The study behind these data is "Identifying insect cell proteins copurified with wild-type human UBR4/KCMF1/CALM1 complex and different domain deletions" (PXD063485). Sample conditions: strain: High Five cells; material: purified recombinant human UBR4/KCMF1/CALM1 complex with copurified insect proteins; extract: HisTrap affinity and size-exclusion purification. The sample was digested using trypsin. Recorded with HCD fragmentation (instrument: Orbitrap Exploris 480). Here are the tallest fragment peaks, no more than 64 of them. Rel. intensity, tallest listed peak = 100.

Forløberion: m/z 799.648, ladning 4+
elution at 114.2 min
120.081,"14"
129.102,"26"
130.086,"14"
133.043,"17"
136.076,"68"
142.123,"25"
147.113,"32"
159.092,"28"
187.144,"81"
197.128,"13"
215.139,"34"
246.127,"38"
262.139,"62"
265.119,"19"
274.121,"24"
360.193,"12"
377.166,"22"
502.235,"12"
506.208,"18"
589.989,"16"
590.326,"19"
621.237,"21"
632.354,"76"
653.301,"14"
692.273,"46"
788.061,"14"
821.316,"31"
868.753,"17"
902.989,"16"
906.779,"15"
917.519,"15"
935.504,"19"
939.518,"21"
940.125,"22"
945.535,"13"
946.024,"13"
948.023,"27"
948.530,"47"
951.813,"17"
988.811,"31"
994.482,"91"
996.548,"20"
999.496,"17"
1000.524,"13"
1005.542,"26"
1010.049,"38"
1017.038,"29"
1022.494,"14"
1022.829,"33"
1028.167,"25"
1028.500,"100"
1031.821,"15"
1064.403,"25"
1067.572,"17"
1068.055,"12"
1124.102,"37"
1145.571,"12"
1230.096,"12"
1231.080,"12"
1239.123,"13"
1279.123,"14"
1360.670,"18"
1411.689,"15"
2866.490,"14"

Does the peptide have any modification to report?
No, nothing to report.

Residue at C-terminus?
It is lysine (K).

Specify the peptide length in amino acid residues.
It contains 27 residues.

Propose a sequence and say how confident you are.
ITYTIQDITGRMRAVLWLDQEADEDDK 99%

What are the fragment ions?
994.48: y25(3+) | 187.14: a2 | 136.08: imm Y | 262.14: y2 | 692.27: y6 | 1010.05: b17(2+) | 1124.10: b19(2+) | 215.14: b2 | 147.11: y1 | 821.32: y7 | 159.09: imm W | 129.10: y1-18 | 1028.17: y26(3+) | 1064.40: y9 | 940.13: y24(3+) | 377.17: y3 | 621.24: y5 | 265.12: int(TY) | 506.21: y4 | 868.75: y22(3+) | 130.09: y1-17 | 197.13: b2-18 | 360.19: b3-18

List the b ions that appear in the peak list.
b2, b17 and b19.